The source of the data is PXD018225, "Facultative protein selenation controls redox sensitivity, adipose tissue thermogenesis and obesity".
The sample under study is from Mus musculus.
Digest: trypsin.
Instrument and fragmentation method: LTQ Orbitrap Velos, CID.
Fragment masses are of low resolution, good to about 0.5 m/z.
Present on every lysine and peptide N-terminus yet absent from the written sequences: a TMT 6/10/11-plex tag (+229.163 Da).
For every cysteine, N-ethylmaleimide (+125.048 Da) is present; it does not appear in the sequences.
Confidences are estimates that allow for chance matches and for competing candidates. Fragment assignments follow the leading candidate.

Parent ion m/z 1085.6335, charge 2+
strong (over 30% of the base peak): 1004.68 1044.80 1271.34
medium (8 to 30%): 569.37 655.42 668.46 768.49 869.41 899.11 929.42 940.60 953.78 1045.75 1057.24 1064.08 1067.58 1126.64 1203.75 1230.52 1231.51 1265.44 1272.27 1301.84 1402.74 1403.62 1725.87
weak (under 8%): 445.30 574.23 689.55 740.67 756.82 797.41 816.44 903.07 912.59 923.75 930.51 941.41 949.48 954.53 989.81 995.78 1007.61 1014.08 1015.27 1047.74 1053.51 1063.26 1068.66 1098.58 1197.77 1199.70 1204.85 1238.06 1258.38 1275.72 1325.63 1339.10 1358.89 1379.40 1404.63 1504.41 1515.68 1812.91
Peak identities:
b_4	655.42
y_4	689.55
b_5	768.49
b_6	869.41
a_7	912.59
b_7	940.60
b_7 iso1	941.41
y_7	1044.80
y_7 iso1	1045.75
a_8	1098.58
b_8	1126.64
y_8	1230.52
y_8 iso1	1231.51
y_9	1301.84
y_10	1402.74
y_10 iso1	1403.62
y_13	1725.87
y_14	1812.91
Likeliest peptide: QSPLITAWPEELISK (0.99)
Mods: only the fixed ones
Elemental formula: C95[13C]8H166N20[15N]2O28
Precursor mass error: +3.4 ppm
Share of listed intensity explained: 36%
Backbone bonds with an ion: 8 of 14
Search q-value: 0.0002
Protein: GDH/6PGL endoplasmic bifunctional protein (H6pd, Q8CFX1)
Neutral mass: 2169.252 Da
Order not fixed by the main ion series: P3-L4, P9-E11, L12-K15